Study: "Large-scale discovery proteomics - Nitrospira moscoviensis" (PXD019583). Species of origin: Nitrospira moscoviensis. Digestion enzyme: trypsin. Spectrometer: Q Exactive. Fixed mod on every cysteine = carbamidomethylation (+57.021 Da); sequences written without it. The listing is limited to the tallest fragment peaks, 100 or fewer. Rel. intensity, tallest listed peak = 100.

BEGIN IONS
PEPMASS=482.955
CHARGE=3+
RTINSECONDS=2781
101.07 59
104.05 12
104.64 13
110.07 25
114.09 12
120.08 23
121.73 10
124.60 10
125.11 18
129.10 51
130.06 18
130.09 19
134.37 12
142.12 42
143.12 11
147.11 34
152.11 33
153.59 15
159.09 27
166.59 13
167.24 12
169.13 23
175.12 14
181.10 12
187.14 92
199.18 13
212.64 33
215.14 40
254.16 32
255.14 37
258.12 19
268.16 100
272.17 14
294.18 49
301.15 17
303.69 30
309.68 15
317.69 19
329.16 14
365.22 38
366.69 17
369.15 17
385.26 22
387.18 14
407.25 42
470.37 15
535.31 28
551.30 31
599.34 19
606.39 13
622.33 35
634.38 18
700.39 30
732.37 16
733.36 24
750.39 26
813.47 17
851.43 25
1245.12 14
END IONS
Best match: RLHQVLTDVLPR [firm, 99%]
Cleavages seen: 8 of 11 | Source protein: Peptidase C14 caspase domain-containing protein (NITMOv2_3180, A0A0K2GFF4) | Organism: Nitrospira moscoviensis | Precursor neutral mass: 1445.843 Da | Order taken from the database: R1-H3, D8-V9
What each peak is: 175.12: y1, 272.17: y2, 385.26: y3, 599.34: y5, 700.39: y6, 813.47: y7, 407.25: b3, 535.31: b4, 268.16: b4++, 634.38: b5, 317.69: b5++, 254.16: y2-H2O, 255.14: y2-NH3, 101.07: imm Q, 110.07: imm H